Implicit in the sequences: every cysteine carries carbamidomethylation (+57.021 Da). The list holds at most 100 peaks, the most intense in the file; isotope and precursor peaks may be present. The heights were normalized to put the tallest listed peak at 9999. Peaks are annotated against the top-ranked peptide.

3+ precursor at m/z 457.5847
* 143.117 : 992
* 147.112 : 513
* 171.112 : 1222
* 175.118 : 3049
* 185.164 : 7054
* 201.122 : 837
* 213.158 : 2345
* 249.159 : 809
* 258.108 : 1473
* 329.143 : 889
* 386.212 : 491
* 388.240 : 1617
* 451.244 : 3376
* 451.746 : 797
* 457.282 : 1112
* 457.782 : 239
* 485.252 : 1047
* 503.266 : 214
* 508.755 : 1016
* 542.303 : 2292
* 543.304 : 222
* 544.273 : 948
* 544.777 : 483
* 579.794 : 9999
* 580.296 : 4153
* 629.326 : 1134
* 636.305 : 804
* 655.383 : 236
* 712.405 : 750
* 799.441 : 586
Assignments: 175.118: y1 +R | 388.240: y3 +GR | 503.266: y4 +D | 451.244: y8^2 | 508.755: y9^2 +D | 544.273: y10^2 +A | 579.794: y11^2 +A | 629.326: y12^2 +V | 213.158: b2 +LV | 485.252: y4-H2O | 185.164: a2 | 143.117: VA-CO internal | 171.112: VA internal | 258.108: AAD internal | 329.143: AADA internal | 451.746: y8^2 M+1 | 544.777: y10^2 M+1 | 580.296: y11^2 M+1
Plausible peptides:
  LVAADAVEVDGRR, probability 0.99
Modifications: none | Chemical formula: C57H99N19O20 | Calculated mass: 1369.7314 Da | Mass error: +0.7 ppm | Matched intensity: 82% | Backbone bonds with an ion: 8 of 12 | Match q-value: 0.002

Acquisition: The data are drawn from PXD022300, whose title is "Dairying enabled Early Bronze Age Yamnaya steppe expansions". Experimental condition: organism: Homo sapiens; material: dental calculus (ancient). The digestion used trypsin. Run on Q Exactive HF.